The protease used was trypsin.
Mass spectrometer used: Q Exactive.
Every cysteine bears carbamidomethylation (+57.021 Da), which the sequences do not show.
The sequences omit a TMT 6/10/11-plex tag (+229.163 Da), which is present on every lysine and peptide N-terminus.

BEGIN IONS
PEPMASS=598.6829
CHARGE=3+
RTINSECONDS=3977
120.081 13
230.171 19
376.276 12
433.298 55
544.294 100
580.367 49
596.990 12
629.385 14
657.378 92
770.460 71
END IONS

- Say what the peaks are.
  120.081 is Imm-F, 230.171 is intact tag, 376.276 is y1, 433.298 is y2, 544.294 is b3, 580.367 is y3, 629.385 is a4, 657.378 is b4, 770.460 is b5

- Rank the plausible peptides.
    QGEILITTEFGK	99%

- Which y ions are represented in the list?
  y1, y2 and y3.

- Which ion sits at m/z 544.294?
  m/z 544.294 is b3: the first 3 residues (QGE), charge 1+.

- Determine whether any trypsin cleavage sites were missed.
  The peptide contains none.